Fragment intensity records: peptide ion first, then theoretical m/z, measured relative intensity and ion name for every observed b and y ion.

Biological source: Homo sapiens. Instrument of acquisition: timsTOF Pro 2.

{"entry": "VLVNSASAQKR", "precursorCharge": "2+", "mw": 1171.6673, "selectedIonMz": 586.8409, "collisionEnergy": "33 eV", "MZ": [502.310,584.340,589.342,660.379,747.411,861.454,960.522], "intensity": [18,74,49,35,61,100,98], "ion": ["y4","b6","y5","y6","y7","y8","y9"]}

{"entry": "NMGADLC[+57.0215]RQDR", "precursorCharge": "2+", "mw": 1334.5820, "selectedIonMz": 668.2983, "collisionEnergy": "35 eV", "MZ": [246.091,303.112,418.204,489.176,847.420,962.447,1090.506,1161.478], "intensity": [100,12,66,76,48,27,43,27], "ion": ["b2","b3","y3","b5","y6","y7","y9","b10"]}

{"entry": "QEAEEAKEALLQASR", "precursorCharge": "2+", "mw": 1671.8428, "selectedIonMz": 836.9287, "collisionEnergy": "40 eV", "MZ": [258.108,329.146,333.188,458.188,461.247,574.331,587.231,658.268,687.415,758.452,887.495,915.405,1015.589,1086.627,1212.611,1215.669,1340.669,1344.712,1415.749], "intensity": [48,35,23,49,19,100,35,10,45,84,10,18,38,59,21,10,12,10,24], "ion": ["b2","b3","y3","b4","y4","y5","b5","b6","y6","y7","y8","b8","y9","y10","b11","y11","b12","y12","y13"]}

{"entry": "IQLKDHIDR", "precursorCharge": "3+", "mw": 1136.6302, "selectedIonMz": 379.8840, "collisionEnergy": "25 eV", "MZ": [290.146,328.162,368.211,392.209,403.230,448.751,540.289,598.356,655.316,783.411,896.495], "intensity": [28,56,34,44,31,31,100,25,67,56,9], "ion": ["y2","y5^2","b6^2","y6^2","y3","y7^2","y4","b5","y5","y6","y7"]}

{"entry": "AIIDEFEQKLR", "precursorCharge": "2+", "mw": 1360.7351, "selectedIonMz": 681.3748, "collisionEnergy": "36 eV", "MZ": [288.203,298.213,413.239,416.298,544.357,673.399,820.468,949.510,1064.537,1177.621], "intensity": [33,29,64,27,100,42,40,44,66,54], "ion": ["y2","b3","b4","y3","y4","y5","y6","y7","y8","y9"]}

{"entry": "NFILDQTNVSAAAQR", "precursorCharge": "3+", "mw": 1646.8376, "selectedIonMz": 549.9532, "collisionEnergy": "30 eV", "MZ": [262.119,303.178,374.215,375.203,445.252,488.287,516.289,603.314,603.321,702.389,731.372,816.432,832.420,917.480,946.463,1045.538,1160.565,1273.650], "intensity": [15,8,21,29,36,21,37,100,98,16,7,14,12,3,11,3,14,13], "ion": ["b2","y2","y3","b3","y4","b4","y5","b5","y6","y7","b6","y8","b7","y9","b8","y10","y11","y12"]}

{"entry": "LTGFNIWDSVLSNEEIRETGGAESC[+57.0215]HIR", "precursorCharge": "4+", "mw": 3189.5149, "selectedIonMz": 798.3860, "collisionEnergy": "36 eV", "MZ": [425.262,436.706,493.727,533.272,585.293,646.356,686.823,801.367,807.886,832.435,872.404,872.408,929.429,947.462,972.945,986.447,1029.487,1079.021,1122.537,1180.051,1329.632,1372.639,1386.654], "intensity": [52,98,74,32,38,40,54,12,44,100,28,56,12,12,88,12,41,74,74,50,28,13,61], "ion": ["y3","y7^2","y9^2","b5","y4","b6","y12^2","y6","y14^2","b7","y7","y15^2","y16^2","b8","y17^2","y9","y18^2","y19^2","y20^2","y21^2","y23^2","y12","y24^2"]}

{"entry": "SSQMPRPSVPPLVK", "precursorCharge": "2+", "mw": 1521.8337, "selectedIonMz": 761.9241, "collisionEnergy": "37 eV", "MZ": [246.181,456.318,553.371,871.409,970.477,1067.530,1089.678,1277.667,1348.777,1376.735], "intensity": [82,80,44,43,71,100,92,16,38,61], "ion": ["y2","y4","y5","b8","b9","b10","y10","b12","y12","b13"]}

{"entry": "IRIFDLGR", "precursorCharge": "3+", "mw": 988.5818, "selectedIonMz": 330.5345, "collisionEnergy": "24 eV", "MZ": [270.192,345.224,460.251,530.345,607.320,645.372,720.404], "intensity": [100,61,58,47,11,63,53], "ion": ["b2","y3","y4","b4","y5","b5","y6"]}

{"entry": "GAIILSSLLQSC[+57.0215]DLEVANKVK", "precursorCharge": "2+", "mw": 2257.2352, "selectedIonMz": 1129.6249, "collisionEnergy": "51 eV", "MZ": [242.150,355.234,468.318,488.319,559.356,642.382,658.425,755.466,996.609,1083.641,1262.641,1471.782], "intensity": [19,76,64,48,81,21,41,62,43,19,100,45], "ion": ["b3","b4","b5","y4","y5","b7","y6","b8","b10","b11","y11","b14"]}

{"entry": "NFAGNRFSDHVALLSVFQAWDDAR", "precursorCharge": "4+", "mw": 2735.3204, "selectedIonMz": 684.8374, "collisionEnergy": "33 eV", "MZ": [476.210,573.757,623.292,660.321,662.289,733.326,815.410,1008.453], "intensity": [62,50,100,23,27,52,54,65], "ion": ["y4","b10^2","b11^2","b6","y5","y6","b15^2","y8"]}

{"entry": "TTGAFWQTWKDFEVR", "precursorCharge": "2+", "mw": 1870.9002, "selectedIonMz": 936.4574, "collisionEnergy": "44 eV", "MZ": [260.124,331.161,403.230,478.230,550.298,664.309,665.325,792.367,793.420,893.415,979.500,1079.495,1080.547,1207.589,1208.606,1322.616,1394.685,1469.685,1541.754,1598.727,1697.796], "intensity": [100,37,17,33,78,90,63,45,52,45,18,37,63,18,72,37,42,85,38,20,40], "ion": ["b3","b4","y3","b5","y4","b6","y5","b7","y6","b8","y7","b9","y8","b10","y9","b11","y10","b12","y11","b13","b14"]}

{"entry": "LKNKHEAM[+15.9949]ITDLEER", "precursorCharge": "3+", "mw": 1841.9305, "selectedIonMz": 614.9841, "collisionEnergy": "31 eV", "MZ": [304.162,484.753,546.288,649.332,661.315,750.426,762.363,875.447,1093.519], "intensity": [95,100,36,66,51,22,68,20,71], "ion": ["y2","b8^2","y4","b11^2","y5","b6","y6","y7","y9"]}

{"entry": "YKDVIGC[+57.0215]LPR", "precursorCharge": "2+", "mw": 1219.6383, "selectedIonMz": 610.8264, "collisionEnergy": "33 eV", "MZ": [292.166,407.193,506.261,545.286,602.308,619.345,715.392,814.460,929.487,1057.582], "intensity": [26,79,56,87,100,58,67,14,27,12], "ion": ["b2","b3","b4","y4","y5","b5","y6","y7","y8","y9"]}